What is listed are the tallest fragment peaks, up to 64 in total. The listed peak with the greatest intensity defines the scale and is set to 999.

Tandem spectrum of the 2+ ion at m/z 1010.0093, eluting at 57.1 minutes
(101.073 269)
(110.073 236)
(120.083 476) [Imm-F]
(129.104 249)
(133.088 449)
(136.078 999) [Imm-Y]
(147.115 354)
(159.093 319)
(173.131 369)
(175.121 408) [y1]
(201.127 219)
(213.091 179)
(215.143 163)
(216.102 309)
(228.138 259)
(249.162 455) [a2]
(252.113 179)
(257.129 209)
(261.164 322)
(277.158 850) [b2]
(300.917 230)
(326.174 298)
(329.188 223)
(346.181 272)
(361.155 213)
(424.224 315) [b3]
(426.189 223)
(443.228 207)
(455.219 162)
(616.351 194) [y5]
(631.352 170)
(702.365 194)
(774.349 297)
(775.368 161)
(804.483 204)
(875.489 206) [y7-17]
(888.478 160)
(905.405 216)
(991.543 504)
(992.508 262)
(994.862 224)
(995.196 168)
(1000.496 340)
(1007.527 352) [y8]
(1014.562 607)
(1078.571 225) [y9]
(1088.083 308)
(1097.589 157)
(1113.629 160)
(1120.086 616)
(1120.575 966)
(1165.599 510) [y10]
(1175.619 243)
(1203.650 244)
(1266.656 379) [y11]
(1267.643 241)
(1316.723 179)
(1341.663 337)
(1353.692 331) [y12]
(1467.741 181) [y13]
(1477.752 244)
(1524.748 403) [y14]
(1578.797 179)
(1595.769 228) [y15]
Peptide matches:
* IYFAGNSTSAS[+27.9949]YLNDLVR (high)
Modified residues: formylation on S11 | Molecular formula: C90H135N23O30 | Mass error: +14.6 ppm | Matched intensity: 33% | Observed mass: 2018.004 Da

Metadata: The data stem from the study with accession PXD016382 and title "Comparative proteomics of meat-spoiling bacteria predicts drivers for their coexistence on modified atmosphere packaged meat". The protease used was trypsin. The spectra come from Q Exactive HF-X, and fragmentation was by HCD.